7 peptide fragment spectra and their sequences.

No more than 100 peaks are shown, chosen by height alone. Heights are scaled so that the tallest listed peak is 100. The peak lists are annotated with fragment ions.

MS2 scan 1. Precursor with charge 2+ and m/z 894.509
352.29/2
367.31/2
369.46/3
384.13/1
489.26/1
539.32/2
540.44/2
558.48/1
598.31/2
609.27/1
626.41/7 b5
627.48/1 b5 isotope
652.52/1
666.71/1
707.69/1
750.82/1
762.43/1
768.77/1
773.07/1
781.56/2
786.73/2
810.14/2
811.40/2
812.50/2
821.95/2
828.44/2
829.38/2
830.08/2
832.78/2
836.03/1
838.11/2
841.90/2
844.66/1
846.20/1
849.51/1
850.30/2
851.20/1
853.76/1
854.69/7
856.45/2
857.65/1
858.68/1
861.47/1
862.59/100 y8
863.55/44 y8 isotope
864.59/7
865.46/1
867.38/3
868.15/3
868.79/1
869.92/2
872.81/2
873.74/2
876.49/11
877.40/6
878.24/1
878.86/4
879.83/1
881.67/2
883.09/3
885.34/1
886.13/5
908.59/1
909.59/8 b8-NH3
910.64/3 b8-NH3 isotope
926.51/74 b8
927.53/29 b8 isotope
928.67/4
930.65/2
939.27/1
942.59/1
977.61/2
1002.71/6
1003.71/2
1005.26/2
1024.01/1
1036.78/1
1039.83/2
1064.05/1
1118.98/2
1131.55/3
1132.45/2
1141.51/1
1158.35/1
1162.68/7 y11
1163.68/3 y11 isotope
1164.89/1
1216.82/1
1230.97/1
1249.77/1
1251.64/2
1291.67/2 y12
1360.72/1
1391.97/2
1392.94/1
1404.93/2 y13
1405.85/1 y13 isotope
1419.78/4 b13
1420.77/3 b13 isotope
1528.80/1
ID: NLRLEGQDPLLGLPPR
Estimated confidence: 99%

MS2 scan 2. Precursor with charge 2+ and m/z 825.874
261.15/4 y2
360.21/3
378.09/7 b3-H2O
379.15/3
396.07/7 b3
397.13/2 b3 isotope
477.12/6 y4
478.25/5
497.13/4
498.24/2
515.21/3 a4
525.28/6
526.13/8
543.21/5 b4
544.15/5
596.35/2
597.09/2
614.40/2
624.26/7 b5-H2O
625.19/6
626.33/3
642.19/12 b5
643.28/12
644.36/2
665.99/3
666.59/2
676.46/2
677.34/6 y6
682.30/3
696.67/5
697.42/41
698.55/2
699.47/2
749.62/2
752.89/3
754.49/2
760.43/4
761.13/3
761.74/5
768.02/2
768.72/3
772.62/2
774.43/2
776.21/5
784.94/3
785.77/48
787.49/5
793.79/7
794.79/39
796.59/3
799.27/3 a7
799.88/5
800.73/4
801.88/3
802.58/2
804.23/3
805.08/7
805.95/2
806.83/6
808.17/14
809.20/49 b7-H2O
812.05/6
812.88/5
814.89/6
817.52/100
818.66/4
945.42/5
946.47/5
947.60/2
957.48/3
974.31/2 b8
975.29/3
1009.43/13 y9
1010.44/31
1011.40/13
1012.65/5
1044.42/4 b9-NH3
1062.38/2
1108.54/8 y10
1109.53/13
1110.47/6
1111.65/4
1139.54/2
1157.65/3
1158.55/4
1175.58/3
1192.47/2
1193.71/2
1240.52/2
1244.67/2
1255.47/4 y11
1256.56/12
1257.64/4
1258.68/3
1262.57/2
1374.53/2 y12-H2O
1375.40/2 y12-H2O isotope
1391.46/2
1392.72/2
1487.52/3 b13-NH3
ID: EEHFVGQM[Oxidation]SLSENK
Estimated confidence: 99%

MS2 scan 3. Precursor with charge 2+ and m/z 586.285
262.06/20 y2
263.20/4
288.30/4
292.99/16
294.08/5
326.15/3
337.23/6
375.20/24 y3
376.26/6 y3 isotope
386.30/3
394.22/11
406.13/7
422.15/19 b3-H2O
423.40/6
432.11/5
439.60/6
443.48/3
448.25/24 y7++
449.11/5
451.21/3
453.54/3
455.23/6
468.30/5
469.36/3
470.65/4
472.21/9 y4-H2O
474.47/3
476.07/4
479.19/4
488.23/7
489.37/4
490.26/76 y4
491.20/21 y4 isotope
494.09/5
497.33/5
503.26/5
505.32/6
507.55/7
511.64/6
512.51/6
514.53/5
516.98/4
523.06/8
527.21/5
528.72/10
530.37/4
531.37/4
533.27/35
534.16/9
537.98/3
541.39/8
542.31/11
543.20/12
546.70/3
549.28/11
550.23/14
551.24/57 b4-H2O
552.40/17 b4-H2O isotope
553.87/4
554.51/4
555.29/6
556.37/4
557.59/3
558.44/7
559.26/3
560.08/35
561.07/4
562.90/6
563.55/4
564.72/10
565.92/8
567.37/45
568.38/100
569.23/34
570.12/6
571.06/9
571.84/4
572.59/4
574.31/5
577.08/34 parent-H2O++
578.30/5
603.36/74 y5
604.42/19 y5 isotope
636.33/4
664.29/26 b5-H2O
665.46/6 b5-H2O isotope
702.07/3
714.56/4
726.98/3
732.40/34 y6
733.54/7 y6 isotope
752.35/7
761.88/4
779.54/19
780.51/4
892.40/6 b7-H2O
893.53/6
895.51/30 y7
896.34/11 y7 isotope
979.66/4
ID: EFYELDLSR
Estimated confidence: 99%

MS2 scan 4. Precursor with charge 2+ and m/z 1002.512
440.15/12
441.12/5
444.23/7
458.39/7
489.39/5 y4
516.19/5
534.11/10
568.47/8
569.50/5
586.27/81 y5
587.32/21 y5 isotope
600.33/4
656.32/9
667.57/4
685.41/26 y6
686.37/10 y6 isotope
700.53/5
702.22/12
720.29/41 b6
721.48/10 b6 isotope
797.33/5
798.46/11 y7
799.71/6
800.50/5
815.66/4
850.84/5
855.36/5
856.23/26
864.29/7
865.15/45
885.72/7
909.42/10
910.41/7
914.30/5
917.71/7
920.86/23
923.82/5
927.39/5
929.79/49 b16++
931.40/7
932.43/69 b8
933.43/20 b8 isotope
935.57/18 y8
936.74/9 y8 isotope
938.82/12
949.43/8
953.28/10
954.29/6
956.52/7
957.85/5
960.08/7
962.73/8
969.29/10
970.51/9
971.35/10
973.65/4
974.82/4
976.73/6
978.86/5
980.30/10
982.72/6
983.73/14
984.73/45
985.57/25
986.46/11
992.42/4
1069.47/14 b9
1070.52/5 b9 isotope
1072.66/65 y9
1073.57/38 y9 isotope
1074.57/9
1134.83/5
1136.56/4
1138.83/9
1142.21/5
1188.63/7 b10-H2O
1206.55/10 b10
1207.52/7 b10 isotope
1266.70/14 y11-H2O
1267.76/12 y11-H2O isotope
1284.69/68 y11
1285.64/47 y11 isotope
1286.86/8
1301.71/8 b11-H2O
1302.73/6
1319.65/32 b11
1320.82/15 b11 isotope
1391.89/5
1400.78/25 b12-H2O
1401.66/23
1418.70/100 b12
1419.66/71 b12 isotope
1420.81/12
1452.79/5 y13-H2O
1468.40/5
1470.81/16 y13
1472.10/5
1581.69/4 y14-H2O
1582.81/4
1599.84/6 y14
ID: YLKEGEPDHHIVPNVEK
Estimated confidence: 99%

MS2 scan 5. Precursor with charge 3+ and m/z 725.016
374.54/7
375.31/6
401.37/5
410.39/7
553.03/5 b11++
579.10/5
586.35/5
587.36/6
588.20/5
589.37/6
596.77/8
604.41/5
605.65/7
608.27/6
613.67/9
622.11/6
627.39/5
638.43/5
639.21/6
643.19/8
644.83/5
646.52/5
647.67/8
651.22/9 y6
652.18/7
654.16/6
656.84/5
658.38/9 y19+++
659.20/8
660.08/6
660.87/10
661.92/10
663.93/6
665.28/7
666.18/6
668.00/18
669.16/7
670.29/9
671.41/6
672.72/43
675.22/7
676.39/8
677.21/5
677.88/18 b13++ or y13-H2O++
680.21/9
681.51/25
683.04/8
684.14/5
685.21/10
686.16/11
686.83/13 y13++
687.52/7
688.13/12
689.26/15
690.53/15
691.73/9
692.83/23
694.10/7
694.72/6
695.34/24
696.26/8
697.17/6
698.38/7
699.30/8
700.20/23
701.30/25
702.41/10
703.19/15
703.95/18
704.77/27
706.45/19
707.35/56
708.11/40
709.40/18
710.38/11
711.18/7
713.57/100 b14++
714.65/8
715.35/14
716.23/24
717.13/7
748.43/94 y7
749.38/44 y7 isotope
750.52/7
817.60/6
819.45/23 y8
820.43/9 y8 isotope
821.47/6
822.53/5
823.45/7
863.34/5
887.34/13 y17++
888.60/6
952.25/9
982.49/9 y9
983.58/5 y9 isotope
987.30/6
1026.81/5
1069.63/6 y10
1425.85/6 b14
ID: ISAEKSGKESSSYAPSNSTSR
Estimated confidence: 99%

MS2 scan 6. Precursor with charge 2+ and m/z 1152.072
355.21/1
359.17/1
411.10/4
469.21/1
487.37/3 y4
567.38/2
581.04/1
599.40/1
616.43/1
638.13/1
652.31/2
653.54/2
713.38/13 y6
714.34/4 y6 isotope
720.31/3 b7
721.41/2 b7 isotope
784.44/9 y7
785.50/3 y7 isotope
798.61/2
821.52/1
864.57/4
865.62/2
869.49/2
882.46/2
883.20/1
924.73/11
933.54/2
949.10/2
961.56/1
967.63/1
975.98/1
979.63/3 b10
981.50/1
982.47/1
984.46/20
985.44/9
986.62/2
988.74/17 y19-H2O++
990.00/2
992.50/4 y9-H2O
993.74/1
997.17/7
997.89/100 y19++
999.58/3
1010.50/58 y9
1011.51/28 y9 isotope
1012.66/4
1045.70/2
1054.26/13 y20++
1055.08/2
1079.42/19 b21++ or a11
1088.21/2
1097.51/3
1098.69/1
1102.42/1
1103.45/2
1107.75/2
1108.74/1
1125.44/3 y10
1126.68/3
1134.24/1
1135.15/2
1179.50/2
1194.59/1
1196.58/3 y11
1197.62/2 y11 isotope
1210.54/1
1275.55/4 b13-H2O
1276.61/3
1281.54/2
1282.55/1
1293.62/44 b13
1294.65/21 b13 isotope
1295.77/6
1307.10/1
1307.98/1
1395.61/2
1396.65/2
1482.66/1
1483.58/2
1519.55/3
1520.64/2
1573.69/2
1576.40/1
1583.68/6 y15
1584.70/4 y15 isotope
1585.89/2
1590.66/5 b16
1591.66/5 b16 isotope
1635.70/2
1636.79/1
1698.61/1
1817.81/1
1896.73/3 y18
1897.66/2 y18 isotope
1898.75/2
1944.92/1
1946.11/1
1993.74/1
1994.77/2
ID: VPLPPTDTSAQADPEAPEKPDK
Estimated confidence: 99%

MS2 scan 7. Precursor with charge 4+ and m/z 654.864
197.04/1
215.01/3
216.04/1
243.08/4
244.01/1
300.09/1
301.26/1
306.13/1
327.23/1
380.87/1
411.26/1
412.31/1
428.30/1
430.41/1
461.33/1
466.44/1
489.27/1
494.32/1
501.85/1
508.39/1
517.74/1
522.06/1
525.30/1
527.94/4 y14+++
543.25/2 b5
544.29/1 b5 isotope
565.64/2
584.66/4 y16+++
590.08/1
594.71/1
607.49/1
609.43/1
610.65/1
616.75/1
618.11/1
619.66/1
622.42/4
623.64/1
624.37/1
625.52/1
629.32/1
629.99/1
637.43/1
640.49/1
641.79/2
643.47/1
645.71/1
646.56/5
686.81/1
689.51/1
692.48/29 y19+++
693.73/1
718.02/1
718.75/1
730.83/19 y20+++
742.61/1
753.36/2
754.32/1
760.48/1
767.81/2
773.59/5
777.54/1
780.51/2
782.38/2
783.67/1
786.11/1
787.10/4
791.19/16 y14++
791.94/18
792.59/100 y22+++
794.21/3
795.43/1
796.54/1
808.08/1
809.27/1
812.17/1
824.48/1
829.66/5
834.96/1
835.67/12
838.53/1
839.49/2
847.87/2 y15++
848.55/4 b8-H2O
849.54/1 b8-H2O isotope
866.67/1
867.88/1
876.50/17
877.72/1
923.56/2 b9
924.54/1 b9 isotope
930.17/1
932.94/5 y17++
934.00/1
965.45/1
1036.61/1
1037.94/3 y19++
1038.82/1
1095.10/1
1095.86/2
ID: LEGQDPLLGLPPRVEIEANKSVNK
Estimated confidence: 90%

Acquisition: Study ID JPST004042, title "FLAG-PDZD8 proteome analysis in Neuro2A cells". The sample was prepared from Mus musculus. The study identifies proteins that bind PDZD8 in mouse Neuro2A cells. The FLAG-PDZD8 complex was immunopurified from cells stably expressing FLAG-PDZD8 or a control vector, separated by SDS-PAGE and analysed by shotgun proteomics; proteins found in the control were subtracted. Proteins were digested with trypsin. The data come from LTQ Orbitrap. Expect fragment mass errors of up to 0.5 m/z.